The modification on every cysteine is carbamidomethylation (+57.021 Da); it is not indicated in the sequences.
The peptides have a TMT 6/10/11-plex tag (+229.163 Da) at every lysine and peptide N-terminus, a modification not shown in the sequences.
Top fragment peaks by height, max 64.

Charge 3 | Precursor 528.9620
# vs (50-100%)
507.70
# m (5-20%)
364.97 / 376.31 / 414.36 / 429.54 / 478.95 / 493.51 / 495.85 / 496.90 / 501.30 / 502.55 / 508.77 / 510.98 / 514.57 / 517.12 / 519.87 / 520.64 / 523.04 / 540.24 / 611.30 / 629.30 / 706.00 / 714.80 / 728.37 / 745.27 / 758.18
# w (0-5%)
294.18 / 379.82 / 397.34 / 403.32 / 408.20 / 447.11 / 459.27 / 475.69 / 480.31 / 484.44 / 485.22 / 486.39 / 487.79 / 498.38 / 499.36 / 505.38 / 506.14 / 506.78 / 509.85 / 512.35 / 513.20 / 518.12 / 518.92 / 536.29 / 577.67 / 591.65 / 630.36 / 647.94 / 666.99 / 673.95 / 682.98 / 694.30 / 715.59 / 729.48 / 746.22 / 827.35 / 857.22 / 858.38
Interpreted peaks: b4 at 629.30, b5 at 728.37, b11^2 at 706.00, y5 at 611.30, y7^2 at 429.54, b6^2 at 414.36, y4 at 540.24, b3-NH3 at 513.20, b2 at 459.27, b5+i at 729.48, b4+i at 630.36
Assignment: QTAVVVM[Oxidation]AHLDR
Estimated probability: 99%
Alternative assignments: none
PTMs: oxidation on M7 | Molecular formula: C65[13C]4H118N19[15N]O20S | Calculated monoisotopic mass: 1583.8657 Da | Precursor mass error: -0.9 ppm | Explained intensity: 19% | Cleavages seen: 7 of 11 | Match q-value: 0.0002 | Source protein: E3 ubiquitin-protein ligase HERC2 (HERC2, O95714) | Observed mass: 1583.864 Da | Order not fixed by the main ion series: Q1-T2, A3-V4, H9-D11

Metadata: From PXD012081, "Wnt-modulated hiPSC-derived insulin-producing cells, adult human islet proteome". Sample origin: Homo sapiens. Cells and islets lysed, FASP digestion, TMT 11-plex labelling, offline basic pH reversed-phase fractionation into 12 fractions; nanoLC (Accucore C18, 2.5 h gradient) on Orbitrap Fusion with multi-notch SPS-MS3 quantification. The sample: run type: fraction series; material: hiPSC-derived pancreatic endocrine cells and adult pancreatic islets (mixed in TMT pool); extract: basic pH reversed-phase peptide fraction. The peptides result from digestion with trypsin. The measurements used Orbitrap Fusion as the mass spectrometer and CID for fragmentation. Fragment m/z values are accurate only to about 0.5.